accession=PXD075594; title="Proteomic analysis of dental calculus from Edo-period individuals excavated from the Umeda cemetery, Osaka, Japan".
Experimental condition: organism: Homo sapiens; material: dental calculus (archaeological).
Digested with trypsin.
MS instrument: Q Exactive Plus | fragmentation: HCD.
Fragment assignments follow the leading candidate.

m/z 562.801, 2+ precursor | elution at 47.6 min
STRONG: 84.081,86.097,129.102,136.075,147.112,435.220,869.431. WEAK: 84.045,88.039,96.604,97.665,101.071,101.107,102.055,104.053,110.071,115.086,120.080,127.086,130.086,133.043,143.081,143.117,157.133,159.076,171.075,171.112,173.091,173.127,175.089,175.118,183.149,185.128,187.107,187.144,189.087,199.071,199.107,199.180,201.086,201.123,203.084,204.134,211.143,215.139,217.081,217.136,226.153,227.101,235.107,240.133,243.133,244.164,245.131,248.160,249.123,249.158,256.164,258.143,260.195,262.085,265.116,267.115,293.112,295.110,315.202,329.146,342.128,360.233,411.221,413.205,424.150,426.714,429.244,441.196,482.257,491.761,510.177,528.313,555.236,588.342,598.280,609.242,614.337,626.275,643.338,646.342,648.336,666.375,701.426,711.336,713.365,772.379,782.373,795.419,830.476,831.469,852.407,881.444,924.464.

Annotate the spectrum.
147.112: y1, 244.164: y2, 315.202: y3, 429.244: y4, 528.313: y5, 643.338: y6, 772.379: y7, 869.431: y8, 435.220: y8^2, 491.761: y9^2, 143.081: b2, 256.164: b3, 482.257: b5, 129.102: y1-H2O, 130.086: y1-NH3, 226.153: y2-H2O, 852.407: y8-NH3, 115.086: a2, 157.133: internal-AL-CO, 183.149: internal-LP-CO, 185.128: internal-AL, 199.107: internal-PE-CO, 211.143: internal-LP, 227.101: internal-PE, 329.146: internal-DVN, 342.128: internal-PED, 411.221: internal-ALPE, 441.196: internal-PEDV, 555.236: internal-PEDVN, 626.275: internal-PEDVNA, 84.045: imm(E-H2O), 84.081: imm(K-NH3), 86.097: imm(L/I), 88.039: imm(D), 101.107: imm(K), 102.055: imm(E)

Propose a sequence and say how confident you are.
1) AALPEDVNAPK - 99%

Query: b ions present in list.
b2, b3 and b5.

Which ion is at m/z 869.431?
m/z 869.431 is labelled y8, which refers to the last 8 residues (PEDVNAPK), charge 1+.

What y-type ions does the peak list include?
y1, y2, y3, y4, y5, y6, y7, y8 and y9.

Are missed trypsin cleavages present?
Zero missed sites.